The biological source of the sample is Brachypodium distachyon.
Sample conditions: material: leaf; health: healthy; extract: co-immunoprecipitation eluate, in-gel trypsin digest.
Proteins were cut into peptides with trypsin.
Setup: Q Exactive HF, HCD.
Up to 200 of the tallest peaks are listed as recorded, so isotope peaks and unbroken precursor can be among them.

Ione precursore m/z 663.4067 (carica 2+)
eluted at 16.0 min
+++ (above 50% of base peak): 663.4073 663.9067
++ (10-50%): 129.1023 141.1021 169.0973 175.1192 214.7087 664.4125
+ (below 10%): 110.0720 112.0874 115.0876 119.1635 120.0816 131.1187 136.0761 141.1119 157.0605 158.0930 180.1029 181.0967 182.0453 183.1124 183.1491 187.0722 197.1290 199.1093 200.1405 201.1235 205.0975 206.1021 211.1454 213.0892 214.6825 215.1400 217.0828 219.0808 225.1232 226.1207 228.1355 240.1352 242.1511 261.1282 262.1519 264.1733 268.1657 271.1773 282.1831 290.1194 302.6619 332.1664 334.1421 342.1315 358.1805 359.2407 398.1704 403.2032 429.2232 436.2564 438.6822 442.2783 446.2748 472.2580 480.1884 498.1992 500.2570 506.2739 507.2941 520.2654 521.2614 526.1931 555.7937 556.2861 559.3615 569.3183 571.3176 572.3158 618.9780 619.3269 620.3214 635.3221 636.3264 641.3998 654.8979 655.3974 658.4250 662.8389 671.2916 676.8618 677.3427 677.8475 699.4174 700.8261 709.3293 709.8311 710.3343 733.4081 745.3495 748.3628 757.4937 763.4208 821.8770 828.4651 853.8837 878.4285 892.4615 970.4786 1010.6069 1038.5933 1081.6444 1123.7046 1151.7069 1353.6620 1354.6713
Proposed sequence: LNANRVVIGTLR
Probability correct: 0.99
Other contenders: none found
PTMs: none; Precursor error: +3.7 ppm; Matched intensity: 45%; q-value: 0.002; Stretches of unproven order: L1-N2, A3-R5, G9-T10
Peak assignments: 175.1192 = y1; 446.2748 = y4; 559.3615 = y5; 658.4250 = y6; 757.4937 = y7; 228.1355 = b2; 569.3183 = b5; 1038.5933 = b10; 1151.7069 = b11; 158.0930 = y1-NH3; 641.3998 = y6-NH3; 1010.6069 = y9-NH3; 1081.6444 = y10-NH3; 200.1405 = a2; 271.1773 = a3; 1123.7046 = a11; 654.8979 = prec-NH3 2+; 663.4073 = prec 2+; 112.0874 = immonium R-NH3; 655.3974 = prec-NH3 2+ isotope; 663.9067 = prec 2+ isotope; 664.4125 = prec 2+ 2nd isotope